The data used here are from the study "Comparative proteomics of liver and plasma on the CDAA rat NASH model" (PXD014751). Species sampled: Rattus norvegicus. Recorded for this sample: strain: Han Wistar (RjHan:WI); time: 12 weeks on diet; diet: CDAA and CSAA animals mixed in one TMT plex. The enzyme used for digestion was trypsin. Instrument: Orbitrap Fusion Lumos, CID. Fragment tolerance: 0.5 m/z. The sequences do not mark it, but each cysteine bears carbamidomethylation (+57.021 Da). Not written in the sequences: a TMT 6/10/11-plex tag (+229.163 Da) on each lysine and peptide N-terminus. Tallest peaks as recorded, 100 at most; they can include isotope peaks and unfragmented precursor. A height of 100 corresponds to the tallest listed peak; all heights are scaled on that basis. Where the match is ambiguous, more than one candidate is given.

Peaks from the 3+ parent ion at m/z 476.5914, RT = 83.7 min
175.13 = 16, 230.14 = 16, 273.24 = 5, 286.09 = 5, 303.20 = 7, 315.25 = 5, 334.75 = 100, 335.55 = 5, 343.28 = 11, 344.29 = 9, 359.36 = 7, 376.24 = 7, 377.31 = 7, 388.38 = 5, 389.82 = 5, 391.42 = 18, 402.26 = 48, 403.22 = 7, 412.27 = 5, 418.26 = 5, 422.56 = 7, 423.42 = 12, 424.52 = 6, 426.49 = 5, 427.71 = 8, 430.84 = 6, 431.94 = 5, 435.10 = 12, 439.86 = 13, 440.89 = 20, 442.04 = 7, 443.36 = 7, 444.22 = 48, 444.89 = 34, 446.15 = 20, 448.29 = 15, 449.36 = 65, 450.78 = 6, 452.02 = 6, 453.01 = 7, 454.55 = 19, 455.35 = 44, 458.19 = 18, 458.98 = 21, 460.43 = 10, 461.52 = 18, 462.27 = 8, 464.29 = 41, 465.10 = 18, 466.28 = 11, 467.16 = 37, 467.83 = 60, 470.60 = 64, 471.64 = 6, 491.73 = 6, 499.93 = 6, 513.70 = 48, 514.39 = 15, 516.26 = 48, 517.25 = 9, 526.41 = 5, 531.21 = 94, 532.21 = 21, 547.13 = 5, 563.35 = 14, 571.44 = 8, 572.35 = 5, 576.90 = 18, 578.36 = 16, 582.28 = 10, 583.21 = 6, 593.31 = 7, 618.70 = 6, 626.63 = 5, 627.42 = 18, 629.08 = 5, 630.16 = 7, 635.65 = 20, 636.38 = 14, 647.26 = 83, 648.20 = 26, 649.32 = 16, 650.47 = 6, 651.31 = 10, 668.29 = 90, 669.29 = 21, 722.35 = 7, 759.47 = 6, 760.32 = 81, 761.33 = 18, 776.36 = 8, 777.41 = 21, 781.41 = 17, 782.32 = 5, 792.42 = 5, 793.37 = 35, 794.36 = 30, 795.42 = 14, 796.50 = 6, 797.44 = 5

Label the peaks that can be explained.
y_1+ 175.13
y_3+ 402.26
y_4+ 531.21
y_5+ 668.29
y_5++ 334.75
y_6+ 781.41
y_6++ 391.42
b_3+ 516.26
b_4+ 647.26
b_5+ 760.32
b_6++ 449.36
b_7++ 513.70
b_8++ 563.35
b_9++ 627.42
y_2-NH3+ 286.09
precursor-H2O+++ 470.60
y_3+ 13C 403.22
b_3+ 13C 517.25
y_4+ 13C 532.21
b_4+ 13C 648.20
y_5+ 13C 669.29
b_5+ 13C 761.33
y_6+ 13C 782.32

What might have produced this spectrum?
TNAMIHEVQR (0.99)

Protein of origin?
Cytochrome P450 2C12, female-specific (Cyp2c12, P11510), residues 348 to 357.